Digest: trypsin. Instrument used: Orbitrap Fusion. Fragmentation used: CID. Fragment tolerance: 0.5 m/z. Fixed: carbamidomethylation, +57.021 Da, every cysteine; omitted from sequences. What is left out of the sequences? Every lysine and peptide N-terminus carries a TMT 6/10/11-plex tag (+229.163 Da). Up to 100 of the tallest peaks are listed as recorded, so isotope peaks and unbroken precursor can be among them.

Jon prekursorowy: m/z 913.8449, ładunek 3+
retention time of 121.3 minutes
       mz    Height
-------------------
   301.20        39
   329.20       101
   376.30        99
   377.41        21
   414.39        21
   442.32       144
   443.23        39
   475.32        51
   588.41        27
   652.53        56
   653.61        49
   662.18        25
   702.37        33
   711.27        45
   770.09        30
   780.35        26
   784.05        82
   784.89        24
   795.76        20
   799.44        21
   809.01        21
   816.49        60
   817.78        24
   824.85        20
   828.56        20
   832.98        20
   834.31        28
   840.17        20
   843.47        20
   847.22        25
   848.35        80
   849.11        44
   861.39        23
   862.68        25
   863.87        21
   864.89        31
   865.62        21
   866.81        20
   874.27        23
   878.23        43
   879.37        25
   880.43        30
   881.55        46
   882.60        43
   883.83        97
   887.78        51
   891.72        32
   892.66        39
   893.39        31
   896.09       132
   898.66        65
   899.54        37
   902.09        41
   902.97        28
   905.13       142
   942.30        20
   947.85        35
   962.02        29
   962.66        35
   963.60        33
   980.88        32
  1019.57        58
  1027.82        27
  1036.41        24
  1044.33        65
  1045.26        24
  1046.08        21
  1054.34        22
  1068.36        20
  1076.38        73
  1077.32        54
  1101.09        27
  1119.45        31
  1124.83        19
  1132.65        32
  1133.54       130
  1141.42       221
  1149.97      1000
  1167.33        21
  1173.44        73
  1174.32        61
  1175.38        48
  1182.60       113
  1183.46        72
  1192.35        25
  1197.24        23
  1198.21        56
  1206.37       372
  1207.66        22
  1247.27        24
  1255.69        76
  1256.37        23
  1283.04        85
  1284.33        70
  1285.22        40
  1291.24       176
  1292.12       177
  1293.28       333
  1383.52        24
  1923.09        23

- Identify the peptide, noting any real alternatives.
  VIPIQCNIRNEEEVNNLVK (99%)

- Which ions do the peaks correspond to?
  301.20 [a1], 329.20 [b1], 376.30 [y1], 377.41 [y1 isotope], 414.39 [a2], 442.32 [b2], 443.23 [b2 isotope], 475.32 [y2], 588.41 [y3], 652.53 [b4], 702.37 [y4], 780.35 [b5], 784.05 [b11++], 799.44 [y5-NH3], 816.49 [y5], 843.47 [y12++], 848.35 [b12++], 962.66 [b14++], 1019.57 [b15++], 1101.09 [y16++], 1133.54 [b17++], 1141.42 [y17-NH3++], 1149.97 [y17++], 1182.60 [b18++], 1206.37 [y18++]

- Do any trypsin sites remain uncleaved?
  Missed sites: 1, after R9.

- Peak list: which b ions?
  b1, b2, b4, b5, b11, b12, b14, b15, b17 and b18.

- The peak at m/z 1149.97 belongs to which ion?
  The identity of the m/z 1149.97 peak is y17++: the last 17 residues (PIQCNIRNEEEVNNLVK), charge 2+.